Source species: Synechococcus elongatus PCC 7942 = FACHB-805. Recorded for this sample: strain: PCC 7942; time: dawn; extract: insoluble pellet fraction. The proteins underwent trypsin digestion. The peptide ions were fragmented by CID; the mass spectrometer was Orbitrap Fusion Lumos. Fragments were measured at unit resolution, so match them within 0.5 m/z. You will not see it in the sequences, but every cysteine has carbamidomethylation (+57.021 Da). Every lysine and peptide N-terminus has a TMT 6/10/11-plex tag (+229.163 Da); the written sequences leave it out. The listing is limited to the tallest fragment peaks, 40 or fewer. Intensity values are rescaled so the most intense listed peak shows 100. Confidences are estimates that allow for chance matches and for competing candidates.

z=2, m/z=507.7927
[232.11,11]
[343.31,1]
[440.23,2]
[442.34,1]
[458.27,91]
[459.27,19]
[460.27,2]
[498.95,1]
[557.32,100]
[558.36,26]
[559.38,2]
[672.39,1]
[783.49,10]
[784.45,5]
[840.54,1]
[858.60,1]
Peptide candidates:
#1 LVDPEGR	firm
Molecular formula: C41[13C]4H76N11[15N]O14
Theoretical neutral mass: 1013.5708 Da
Error: -0.0 ppm
Bond coverage: 5 of 6
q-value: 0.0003
Observed mass: 1013.571 Da
Labelled peaks: 232.11 (y(2)), 343.31 (b(1)), 440.23 (y(4)-H2O), 442.34 (b(2)), 458.27 (y(4)), 459.27 (y(4) isotope), 557.32 (b(3)), 558.36 (b(3) isotope), 672.39 (y(6)), 783.49 (b(5)), 784.45 (b(5) isotope), 840.54 (b(6))